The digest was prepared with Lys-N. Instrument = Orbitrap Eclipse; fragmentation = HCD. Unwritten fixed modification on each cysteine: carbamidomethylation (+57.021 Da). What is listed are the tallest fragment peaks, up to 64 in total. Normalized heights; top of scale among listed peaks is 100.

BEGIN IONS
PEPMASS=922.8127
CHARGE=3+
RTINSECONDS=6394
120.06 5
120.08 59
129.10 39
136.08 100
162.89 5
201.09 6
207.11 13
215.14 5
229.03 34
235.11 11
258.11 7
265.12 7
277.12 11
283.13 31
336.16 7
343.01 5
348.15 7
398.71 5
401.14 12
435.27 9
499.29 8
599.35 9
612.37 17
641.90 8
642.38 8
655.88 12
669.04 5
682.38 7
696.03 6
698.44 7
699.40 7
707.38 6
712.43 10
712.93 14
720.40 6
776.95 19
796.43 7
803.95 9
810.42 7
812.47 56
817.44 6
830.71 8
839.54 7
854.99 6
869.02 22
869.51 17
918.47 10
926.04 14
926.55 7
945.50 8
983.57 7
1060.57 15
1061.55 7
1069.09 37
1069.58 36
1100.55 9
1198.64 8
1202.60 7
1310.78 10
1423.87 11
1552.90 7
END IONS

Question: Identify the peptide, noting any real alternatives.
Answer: KQEIIKVTEQLIEAINNGDFEAYT
Confidence: 99%
Close rivals: none in contention

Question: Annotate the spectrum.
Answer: 120.06 -> y1, 283.13 -> y2, 499.29 -> b4, 612.37 -> b5, 839.54 -> b7, 599.35 -> b10 2+, 1310.78 -> b11, 655.88 -> b11 2+, 1423.87 -> b12, 712.43 -> b12 2+, 1552.90 -> b13, 776.95 -> b13 2+, 812.47 -> b14 2+, 869.02 -> b15 2+, 926.04 -> b16 2+, 1069.09 -> b19 2+, 265.12 -> y2-H2O, 336.16 -> y3-H2O, 120.08 -> b2-H2O 2+, 803.95 -> b14-NH3 2+, 1060.57 -> b19-NH3 2+, 1198.64 -> b21-NH3 2+, 201.09 -> int. EA, 207.11 -> int. AY-CO, 235.11 -> int. AY, 258.11 -> int. QE, 277.12 -> int. FE, 401.14 -> int. NNGD, 136.08 -> imm. Y, 712.93 -> b12 2+ 13C

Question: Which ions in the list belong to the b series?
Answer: b4, b5, b7, b10, b11, b12, b13, b14, b15, b16 and b19.

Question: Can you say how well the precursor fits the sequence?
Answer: The calculated value is m/z 922.8114, and the resulting error is +1.4 ppm.

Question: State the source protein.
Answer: Calcium/calmodulin-dependent protein kinase type II subunit delta (CAMK2D, Q13557), residues 347 to 370.

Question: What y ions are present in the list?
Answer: y1 and y2.